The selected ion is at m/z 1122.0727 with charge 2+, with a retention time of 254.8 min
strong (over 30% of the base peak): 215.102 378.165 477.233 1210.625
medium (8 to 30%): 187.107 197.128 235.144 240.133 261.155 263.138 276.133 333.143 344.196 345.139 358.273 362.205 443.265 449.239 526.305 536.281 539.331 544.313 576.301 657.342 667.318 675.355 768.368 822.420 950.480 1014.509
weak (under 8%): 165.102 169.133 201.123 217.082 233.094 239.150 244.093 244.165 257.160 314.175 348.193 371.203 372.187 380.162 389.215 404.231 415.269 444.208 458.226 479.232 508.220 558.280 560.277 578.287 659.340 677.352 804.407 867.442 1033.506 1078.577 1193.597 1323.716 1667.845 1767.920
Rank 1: DVYVVTDQIPVFVTMFQKN
Estimated probability: 99%
Modifications: none
Monoisotopic mass: 2242.1344 Da
Intensity explained: 81%
Backbone bonds with an ion: 14 of 18
Protein match: Transmembrane glycoprotein NMB (GPNMB, Q14956)
Residues the ladder does not order: D1-V2, D7-Q8, P10-V11, K18-N19
Identified fragments: 169.133 = int(PV-CO), 187.107 = a2, 197.128 = int(PV), 201.123 = int(VT), 215.102 = b2, 217.082 = int(TD), 233.094 = int(TM), 235.144 = int(VY-CO), 244.093 = int(DQ), 257.160 = int(QK), 261.155 = y2, 263.138 = int(VY), 276.133 = int(FQ), 344.196 = int(PVF), 345.139 = int(TDQ), 348.193 = int(FVT), 362.205 = int(VYV), 371.203 = y3-H2O, 372.187 = y3-NH3, 378.165 = b3, 380.162 = int(TMF), 389.215 = y3, 404.231 = int(FQK), 443.265 = int(PVFV), 444.208 = int(VTDQ), 449.239 = a4, 458.226 = int(TDQI), 477.233 = b4, 479.232 = int(FVTM), 508.220 = int(TMFQ), 536.281 = y4, 544.313 = int(PVFVT), 576.301 = b5, 659.340 = b6-H2O, 667.318 = y5, 675.355 = int(PVFVTM), 677.352 = b6, 768.368 = y6, 867.442 = y7, 1014.509 = y8, 1033.506 = b9, 1193.597 = y10-NH3, 1210.625 = y10, 1323.716 = y11, 1667.845 = y14

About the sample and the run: In terms of species, the sample is from Homo sapiens. Conditions of this sample: material: colon mucosa biopsy; clinical group: rheumatoid arthritis, gastrointestinal healthy; method: label-free LC-MS/MS, Q Exactive Plus, positive DDA. Fragmented by HCD.